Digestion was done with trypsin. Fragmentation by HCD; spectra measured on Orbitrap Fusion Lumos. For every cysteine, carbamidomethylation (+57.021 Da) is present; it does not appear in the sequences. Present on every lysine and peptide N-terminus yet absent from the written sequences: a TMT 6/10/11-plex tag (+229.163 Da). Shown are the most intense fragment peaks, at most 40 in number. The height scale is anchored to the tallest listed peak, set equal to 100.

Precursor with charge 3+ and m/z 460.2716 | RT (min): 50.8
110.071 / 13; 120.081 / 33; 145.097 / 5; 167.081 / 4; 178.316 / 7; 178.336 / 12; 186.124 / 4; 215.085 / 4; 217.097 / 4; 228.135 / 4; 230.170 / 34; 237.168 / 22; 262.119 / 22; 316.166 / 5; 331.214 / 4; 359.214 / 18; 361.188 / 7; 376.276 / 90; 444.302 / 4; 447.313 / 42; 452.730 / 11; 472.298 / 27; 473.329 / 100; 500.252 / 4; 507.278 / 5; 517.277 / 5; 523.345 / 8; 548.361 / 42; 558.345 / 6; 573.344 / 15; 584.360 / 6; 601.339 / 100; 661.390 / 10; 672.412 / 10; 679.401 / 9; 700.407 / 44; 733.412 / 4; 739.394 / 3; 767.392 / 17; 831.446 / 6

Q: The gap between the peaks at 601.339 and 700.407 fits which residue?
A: The separation is 99.068, consistent with valine (V) at residue mass 99.068.

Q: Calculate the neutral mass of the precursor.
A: 1377.793 Da, where the mass equals 3 times (m/z − 1.00728).

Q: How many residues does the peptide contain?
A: Length: 8 residues.

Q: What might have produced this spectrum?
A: {"ELEVMTAK": "99%"}

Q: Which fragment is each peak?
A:
y1	376.276
y2	447.313
y3	548.361
y4	679.401
b1	359.214
b2	472.298
b3	601.339
b4	700.407
b5	831.446
y4-H2O	661.390
a1	331.214
a2	444.302
a3	573.344
a4	672.412
whole tag	230.170

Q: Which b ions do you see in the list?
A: b1, b2, b3, b4 and b5.

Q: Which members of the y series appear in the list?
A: y1, y2, y3 and y4.

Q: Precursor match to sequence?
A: Theory gives m/z 460.2721; the error is then -1.0 ppm.